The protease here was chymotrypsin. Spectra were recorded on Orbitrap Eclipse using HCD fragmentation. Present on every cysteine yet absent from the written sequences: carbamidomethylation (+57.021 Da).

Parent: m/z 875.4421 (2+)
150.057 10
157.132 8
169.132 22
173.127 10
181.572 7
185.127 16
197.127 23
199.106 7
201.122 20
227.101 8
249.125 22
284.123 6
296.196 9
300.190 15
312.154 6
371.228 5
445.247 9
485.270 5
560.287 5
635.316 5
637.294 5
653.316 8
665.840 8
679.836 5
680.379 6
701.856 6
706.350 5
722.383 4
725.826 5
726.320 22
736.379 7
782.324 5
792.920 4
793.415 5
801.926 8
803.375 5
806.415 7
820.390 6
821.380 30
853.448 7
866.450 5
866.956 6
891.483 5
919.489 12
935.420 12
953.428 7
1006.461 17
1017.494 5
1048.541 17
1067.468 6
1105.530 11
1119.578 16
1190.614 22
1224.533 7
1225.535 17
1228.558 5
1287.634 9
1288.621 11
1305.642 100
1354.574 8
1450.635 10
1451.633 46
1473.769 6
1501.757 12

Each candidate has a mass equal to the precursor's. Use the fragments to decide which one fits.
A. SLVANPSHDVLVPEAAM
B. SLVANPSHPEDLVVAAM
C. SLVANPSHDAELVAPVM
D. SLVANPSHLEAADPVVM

Answer: D (SLVANPSHLEAADPVVM). How many b and y ions match? 6 for A, 6 for B, 8 for C and 17 for D.

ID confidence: 99%
Ions assigned:
y1	150.057
y2	249.125
y4	445.247
b2	201.122
b3	300.190
b4	371.228
b5	485.270
b8	806.415
b9	919.489
b10	1048.541
b11	1119.578
b11^2+	560.287
b12	1190.614
b13	1305.642
b13^2+	653.316
b14^2+	701.856
b15	1501.757
b13-18	1287.634
b13-17	1288.621
a2	173.127
a15	1473.769
precursor-18^2+	866.450
int PV-28	169.132
int PV	197.127
int ADP	284.123
int PVV	296.196
int DPV	312.154
int PSHLEA	635.316
precursor-18^2+ isotope	866.956